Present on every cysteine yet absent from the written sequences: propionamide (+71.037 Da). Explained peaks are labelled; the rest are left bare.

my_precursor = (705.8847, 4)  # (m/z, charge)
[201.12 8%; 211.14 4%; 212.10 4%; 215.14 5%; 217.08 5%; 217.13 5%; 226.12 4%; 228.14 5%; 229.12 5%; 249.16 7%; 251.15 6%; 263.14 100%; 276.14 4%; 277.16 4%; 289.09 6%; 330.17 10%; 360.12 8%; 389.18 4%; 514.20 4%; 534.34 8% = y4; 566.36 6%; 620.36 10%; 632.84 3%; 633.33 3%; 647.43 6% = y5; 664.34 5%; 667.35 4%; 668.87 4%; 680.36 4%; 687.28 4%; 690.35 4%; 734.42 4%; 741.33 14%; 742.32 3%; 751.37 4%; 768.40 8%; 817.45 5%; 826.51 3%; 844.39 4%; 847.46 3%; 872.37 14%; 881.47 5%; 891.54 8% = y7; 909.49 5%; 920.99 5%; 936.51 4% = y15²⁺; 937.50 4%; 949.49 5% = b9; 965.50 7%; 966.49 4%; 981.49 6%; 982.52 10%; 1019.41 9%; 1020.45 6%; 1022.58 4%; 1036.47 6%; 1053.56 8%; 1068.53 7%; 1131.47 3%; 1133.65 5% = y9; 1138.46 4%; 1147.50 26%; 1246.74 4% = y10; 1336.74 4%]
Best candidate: GPQPAHLTFPLDYHLNQPFIFVLR - likely, 75%; or other - unlikely, 25%
Observed mass: 2819.510 Da

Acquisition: enzyme=trypsin. The spectra come from Orbitrap Exploris 240, and fragmentation was by HCD.